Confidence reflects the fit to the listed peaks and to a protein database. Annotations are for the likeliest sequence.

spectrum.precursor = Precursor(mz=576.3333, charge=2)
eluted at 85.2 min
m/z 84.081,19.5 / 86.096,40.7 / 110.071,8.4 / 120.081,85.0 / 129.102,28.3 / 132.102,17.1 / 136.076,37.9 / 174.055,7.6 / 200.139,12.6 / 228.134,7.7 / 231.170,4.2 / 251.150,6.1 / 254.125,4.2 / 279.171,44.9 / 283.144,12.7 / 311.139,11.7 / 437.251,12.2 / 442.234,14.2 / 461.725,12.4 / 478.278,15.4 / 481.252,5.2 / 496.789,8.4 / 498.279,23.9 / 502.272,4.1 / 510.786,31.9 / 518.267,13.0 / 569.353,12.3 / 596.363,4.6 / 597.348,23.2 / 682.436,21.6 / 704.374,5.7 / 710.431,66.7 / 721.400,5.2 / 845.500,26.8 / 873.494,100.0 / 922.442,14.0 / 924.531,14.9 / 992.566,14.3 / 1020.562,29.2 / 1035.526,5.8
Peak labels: 132.102 [y1 +I] | 279.171 [y2 +F] | 442.234 [y3 +Y] | 924.531 [y7] | 228.134 [b2 +NL] | 498.279 [b4 +NR] | 597.348 [b5 +V] | 710.431 [b6 +I] | 873.494 [b7 +Y] | 437.251 [b7^2] | 1020.562 [b8 +F] | 510.786 [b8^2] | 481.252 [b4-NH3] | 502.272 [b8-NH3^2] | 200.139 [a2] | 569.353 [a5] | 682.436 [a6] | 845.500 [a7] | 992.566 [a8] | 283.144 [YF-CO internal] | 311.139 [YF internal] | 86.096 [Imm-L/I] | 120.081 [Imm-F] | 136.076 [Imm-Y]
First choice: NLNRVIYFI
Reliability: 99%
PTMs: none
Elemental formula: C55H86N14O13
Intensity explained: 80%
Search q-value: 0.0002
Order not fixed by the main ion series: N1-L2, N3-R4

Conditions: This one is from Homo sapiens. Conditions of this sample: run type: fraction series; strain: SK-N-MC expressing HLA-A*02:01; material: cells; health: Ewing sarcoma; treatment: interferon gamma; dose: 100 IU/mL; time: 24 h; extract: HLA class I peptides (bb7.2 immunoprecipitation); fraction: 5. The peptides went into the measurement without being digested by a protease. Note that the data were acquired on Orbitrap Fusion with HCD fragmentation.